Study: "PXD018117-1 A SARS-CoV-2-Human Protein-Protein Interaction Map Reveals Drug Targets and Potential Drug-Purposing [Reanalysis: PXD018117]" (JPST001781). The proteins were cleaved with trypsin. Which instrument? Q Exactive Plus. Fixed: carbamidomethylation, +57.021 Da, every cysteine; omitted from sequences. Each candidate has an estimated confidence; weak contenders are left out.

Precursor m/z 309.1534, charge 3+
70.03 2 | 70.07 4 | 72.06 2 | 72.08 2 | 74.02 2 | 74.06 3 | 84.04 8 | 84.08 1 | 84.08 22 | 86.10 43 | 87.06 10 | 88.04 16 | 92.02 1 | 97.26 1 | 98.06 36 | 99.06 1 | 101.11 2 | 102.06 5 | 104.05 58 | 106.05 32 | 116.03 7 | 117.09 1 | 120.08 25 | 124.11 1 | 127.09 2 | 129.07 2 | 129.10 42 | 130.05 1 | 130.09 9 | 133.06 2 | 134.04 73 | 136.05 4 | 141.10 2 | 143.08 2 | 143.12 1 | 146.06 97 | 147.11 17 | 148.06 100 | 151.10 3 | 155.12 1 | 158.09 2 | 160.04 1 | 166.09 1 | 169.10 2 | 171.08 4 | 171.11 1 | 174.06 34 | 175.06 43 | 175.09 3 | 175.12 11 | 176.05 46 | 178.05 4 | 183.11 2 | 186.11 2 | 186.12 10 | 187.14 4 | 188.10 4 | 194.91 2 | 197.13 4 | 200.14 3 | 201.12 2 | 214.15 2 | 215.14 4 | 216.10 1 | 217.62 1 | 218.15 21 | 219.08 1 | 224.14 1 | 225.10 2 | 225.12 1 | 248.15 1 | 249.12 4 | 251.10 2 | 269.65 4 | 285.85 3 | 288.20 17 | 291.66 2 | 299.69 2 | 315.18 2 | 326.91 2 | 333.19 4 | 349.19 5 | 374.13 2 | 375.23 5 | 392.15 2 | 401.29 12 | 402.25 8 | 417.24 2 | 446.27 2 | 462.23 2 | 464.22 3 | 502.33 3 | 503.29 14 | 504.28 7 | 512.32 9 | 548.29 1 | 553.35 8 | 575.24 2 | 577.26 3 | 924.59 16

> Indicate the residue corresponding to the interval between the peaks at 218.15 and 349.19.
Here the gap is 131.04, a match for methionine (M) with its residue mass of 131.04.

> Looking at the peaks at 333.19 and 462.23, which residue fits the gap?
The gap is 129.04, which matches glutamate (E), residue mass 129.04.

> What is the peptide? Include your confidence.
GKFEDMAK
Probability: 0.99

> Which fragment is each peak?
- 74.06: y1 2+
- 84.04: imm. E-H2O
- 84.08: imm. K-NH3
- 88.04: imm. D
- 101.11: imm. K
- 102.06: imm. E
- 104.05: imm. M
- 120.08: imm. F
- 129.10: y1-H2O
- 130.09: y1-NH3
- 147.11: y1
- 158.09: b3-H2O 2+
- 169.10: b2-NH3
- 186.12: b2
- 200.14: y2-H2O
- 201.12: y2-NH3
- 218.15: y2
- 315.18: b3-H2O
- 333.19: b3
- 349.19: y3
- 462.23: b4
- 464.22: y4
- 575.24: y5-H2O
- 577.26: b5

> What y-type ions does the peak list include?
y1, y2, y3 and y4.

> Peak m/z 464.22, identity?
m/z: 464.22 | Ion: y4 | Description: the last 4 residues (DMAK), charge 1+